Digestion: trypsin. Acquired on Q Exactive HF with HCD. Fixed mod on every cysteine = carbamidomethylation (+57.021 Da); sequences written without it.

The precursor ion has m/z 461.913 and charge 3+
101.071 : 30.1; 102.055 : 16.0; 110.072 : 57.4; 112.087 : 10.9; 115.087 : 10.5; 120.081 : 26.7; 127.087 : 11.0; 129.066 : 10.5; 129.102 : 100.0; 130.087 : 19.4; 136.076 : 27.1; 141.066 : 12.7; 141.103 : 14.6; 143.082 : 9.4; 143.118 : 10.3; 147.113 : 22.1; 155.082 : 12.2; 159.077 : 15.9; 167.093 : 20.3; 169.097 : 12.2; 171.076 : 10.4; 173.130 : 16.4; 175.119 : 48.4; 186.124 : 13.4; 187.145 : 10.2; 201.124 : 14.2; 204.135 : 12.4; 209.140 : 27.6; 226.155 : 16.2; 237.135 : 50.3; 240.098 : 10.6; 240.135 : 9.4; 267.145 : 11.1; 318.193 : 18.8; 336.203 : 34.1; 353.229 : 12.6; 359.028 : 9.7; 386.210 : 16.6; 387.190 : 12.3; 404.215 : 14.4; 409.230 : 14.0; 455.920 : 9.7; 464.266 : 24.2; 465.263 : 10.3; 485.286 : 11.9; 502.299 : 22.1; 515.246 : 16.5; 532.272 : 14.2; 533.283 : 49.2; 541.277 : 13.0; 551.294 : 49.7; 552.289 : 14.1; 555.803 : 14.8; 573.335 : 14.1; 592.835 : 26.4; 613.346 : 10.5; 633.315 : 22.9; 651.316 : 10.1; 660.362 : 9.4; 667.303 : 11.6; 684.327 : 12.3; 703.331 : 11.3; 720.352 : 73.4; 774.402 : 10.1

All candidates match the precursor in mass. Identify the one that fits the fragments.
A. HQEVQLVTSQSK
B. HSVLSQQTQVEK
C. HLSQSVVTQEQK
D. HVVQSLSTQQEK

Option: D; peptide: HVVQSLSTQQEK. Looking at matched b and y ions, we get 1 for A, 1 for B, 4 for C and 9 for D.

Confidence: 99%
Annotated peaks: 101.071 -> Imm-Q; 102.055 -> Imm-E; 110.072 -> Imm-H; 129.102 -> y1-H2O; 130.087 -> y1-NH3; 147.113 -> y1; 173.130 -> int. SL-CO; 201.124 -> int. SL; 209.140 -> a2; 237.135 -> b2; 267.145 -> b5-H2O++; 318.193 -> b3-H2O; 336.203 -> b3; 387.190 -> y3-NH3; 404.215 -> y3; 464.266 -> b4; 515.246 -> y4-NH3; 532.272 -> y4; 533.283 -> b5-H2O; 551.294 -> b5; 633.315 -> y5; 703.331 -> y6-NH3; 720.352 -> y6